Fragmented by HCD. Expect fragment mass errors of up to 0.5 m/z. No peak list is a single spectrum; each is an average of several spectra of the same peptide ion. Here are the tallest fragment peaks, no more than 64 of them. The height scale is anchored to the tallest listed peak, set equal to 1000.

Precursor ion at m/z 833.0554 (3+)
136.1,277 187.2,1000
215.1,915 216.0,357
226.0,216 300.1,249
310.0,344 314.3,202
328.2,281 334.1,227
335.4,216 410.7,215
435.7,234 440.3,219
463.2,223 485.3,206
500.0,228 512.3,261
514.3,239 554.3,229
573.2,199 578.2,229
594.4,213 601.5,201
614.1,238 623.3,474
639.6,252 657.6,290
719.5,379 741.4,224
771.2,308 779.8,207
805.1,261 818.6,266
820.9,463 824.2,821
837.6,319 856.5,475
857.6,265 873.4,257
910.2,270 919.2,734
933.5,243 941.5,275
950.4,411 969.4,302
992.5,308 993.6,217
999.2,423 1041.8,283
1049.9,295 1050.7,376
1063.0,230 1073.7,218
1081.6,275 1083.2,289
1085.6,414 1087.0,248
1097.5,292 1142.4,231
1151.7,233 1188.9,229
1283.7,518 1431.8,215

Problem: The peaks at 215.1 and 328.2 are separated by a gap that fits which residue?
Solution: The peaks are 113.1 apart, matching leucine or isoleucine (L/I) with residue mass 113.1.

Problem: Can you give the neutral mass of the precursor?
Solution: 2496.144 Da, calculated as (m/z − 1.00728) × 3.

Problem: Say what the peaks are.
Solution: y6 at 719.5, y7 +H at 856.5, y8 +L at 969.4, y9 +Q at 1097.5, y11 +AD at 1283.7, y13++ +QF at 779.8, y14++ +D at 837.6, y15++ +Y at 919.2, y16++ +F at 992.5, y17++ +D at 1049.9, y18++ +A at 1085.6, y19++ +L at 1142.4, b2 +DV at 215.1, b3 +L at 328.2, b5 +AD at 514.3, b7 +FY at 824.2, a2 at 187.2, a3 at 300.1, y4-H2O or y8++ at 485.3, Y immonium at 136.1, y7 13C at 857.6

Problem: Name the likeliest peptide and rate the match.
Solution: DVLADFYDQFADQLHESQLDK, probability 0.99

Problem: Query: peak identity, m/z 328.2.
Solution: Ion b3 is the peak at m/z 328.2: the first 3 residues (DVL), charge 1+.

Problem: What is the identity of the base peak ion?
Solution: The ion at m/z 187.2 is a2, corresponding to the first 2 residues (DV), charge 1+, minus CO.